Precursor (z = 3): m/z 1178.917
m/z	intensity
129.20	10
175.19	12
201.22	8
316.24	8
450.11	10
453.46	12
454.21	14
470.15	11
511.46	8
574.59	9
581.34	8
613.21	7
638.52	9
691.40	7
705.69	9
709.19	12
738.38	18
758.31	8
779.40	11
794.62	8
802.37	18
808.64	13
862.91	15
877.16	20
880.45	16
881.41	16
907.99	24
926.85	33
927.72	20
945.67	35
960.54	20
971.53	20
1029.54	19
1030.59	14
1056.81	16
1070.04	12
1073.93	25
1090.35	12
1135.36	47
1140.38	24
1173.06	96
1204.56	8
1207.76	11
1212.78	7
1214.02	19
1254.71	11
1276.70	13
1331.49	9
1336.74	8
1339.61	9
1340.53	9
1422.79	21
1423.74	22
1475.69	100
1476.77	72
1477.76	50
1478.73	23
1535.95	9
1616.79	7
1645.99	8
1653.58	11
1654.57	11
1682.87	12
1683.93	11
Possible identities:
  MPSHQGAEQQQQQHHVFISQ(+0.98)VVTEKEFLSR [possible, 45%]
  MPSHQGAEQQQQQHHVFISQVVTEKEFLSR selected as M+1 [unlikely, 15%]
  MPSHQGAEQQQQQ(+0.98)HHVFISQVVTEKEFLSR [unlikely, 10%]
  MPSHQGAEQQQQ(+0.98)QHHVFISQVVTEKEFLSR [unlikely, 10%]
Measured neutral mass: 3533.729 Da
What each peak is, taking the likeliest candidate: 175.19 -> y1+, 201.22 -> a2+, 316.24 -> b3+, 581.34 -> b5+, 691.40 -> b7-H2O+, 709.19 -> b7+, 779.40 -> y6+, 808.64 -> b14++ or y20-H2O+++, 877.16 -> b15++, 926.85 -> b16++, 960.54 -> y16++, 1029.54 -> y17++, 1056.81 -> b18++, 1073.93 -> y27+++, 1135.36 -> y29+++, 1173.06 -> p-H2O+++, 1204.56 -> b11-H2O+, 1207.76 -> y10+, 1214.02 -> b21++, 1254.71 -> b22-H2O++, 1336.74 -> y11+, 1423.74 -> y12+

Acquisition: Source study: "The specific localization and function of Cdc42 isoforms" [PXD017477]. The sample derives from Homo sapiens. Sample conditions: strain: HEK; material: cell lysate; extract: GFP-Trap immunoprecipitation, on-bead trypsin/LysC digest; time: 2 days after transfection. Peptides were generated by digestion with trypsin. Measured on Orbitrap Fusion (HCD). Low-resolution MS/MS; allow 0.5 m/z on fragment masses.